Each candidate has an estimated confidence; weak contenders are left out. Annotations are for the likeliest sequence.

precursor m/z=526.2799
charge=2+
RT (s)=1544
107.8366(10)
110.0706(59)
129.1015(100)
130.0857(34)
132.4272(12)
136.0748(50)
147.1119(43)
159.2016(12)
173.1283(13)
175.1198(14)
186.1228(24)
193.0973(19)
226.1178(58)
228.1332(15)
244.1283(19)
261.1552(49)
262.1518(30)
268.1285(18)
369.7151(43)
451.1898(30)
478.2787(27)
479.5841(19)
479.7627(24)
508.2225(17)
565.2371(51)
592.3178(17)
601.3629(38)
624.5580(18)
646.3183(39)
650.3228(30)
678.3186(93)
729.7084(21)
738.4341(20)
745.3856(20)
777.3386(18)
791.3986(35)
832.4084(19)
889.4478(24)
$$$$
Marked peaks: y1 +K 147.1119, y2 +N 261.1552, y6 601.3629, y7 +H 738.4341, y7(2+) 369.7151, b4 451.1898, b5 +G 508.2225, b6 +G 565.2371, b7 +L 678.3186, b8 +I 791.3986, y1-H2O 129.1015, y1-NH3 130.0857, y2-NH3 244.1283, a7 650.3228, internal IN 228.1332, Imm-H 110.0706
Rank 1: [Formyl]-EGVHGGLINK
Posterior probability: 80%
Neutral mass: 1050.545 Da

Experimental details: Organism of origin: Mus musculus. Conditions of this sample: genotype: Rab27a/b double heterozygous; time: 3 months of age. The proteins had been digested by trypsin. The instrument was Orbitrap Fusion.